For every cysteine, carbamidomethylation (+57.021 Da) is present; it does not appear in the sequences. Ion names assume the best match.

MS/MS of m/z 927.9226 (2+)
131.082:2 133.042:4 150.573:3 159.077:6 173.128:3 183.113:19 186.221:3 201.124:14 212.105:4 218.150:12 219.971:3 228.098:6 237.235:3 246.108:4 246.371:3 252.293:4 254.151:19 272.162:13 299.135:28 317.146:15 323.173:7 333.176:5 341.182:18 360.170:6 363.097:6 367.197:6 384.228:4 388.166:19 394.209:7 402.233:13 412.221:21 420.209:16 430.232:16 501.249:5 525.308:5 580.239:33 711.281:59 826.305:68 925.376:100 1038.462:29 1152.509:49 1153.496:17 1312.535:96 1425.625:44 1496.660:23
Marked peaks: 131.082 (internal SA-CO), 133.042 (immonium C(cam)), 159.077 (internal SA), 173.128 (a2), 183.113 (b2-H2O), 201.124 (b2), 218.150 (y2), 228.098 (internal SAS-H2O), 246.108 (internal SAS), 254.151 (b3-H2O), 272.162 (b3), 317.146 (internal SASA), 333.176 (y3), 341.182 (b4-H2O), 363.097 (internal CSD), 388.166 (internal LCN), 402.233 (a5), 412.221 (b5-H2O), 420.209 (y4), 430.232 (b5), 501.249 (internal LCNI), 525.308 (b6-H2O), 580.239 (y5), 711.281 (y6), 826.305 (y7), 925.376 (y8), 1038.462 (y9), 1152.509 (y10), 1312.535 (y11), 1425.625 (y12), 1496.660 (y13)
Assignment: LSASALCNIVDMCSDAK
Confidence: almost certain, 99%
Alternative assignments: none
Mods: only the fixed ones; Monoisotopic mass: 1853.8322 Da; Explained intensity: 88%; Bond coverage: 14 of 16; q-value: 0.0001; Source protein: Protein PTCD3 homolog, mitochondrial-like (LOC113508484, A0A7E5X4M0); Location: 562-578; Neutral mass: 1853.831 Da; Residues the ladder does not order: L1-S2, A16-K17

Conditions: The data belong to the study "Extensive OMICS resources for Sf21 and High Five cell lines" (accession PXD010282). The study covers Spodoptera frugiperda and Trichoplusia ni. The sample: strain: High Five; material: cells; extract: tryptic peptides, high pH reversed-phase prefractionated; method: MaxQuant Andromeda peak list, HCD FTMS. Peptides were produced with trypsin as the protease. The software merged each recognised isotope cluster into one peak at charge 1.